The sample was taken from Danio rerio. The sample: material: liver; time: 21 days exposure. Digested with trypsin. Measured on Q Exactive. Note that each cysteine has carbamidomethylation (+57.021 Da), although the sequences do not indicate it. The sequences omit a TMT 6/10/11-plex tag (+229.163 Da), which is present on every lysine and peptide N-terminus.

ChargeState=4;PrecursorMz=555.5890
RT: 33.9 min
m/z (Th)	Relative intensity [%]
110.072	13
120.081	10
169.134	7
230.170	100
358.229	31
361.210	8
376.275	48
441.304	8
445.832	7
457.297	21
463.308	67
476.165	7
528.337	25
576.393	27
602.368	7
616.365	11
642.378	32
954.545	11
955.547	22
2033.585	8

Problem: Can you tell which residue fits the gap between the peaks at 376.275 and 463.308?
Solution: For a gap of 87.033, the match is serine (S), with residue mass 87.032.

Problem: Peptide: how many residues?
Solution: Residue count: 14.

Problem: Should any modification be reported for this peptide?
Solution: No, there is none to report.

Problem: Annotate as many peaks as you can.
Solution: y1 at 376.275 | y2 at 463.308 | y3 at 576.393 | b1 at 358.229 | b2 at 457.297 | b3 at 528.337 | b4 at 642.378 | b7^2 at 616.365 | intact tag at 230.170

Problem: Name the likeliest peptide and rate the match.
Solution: QVANMTKPTTIISK
ID confidence: 99%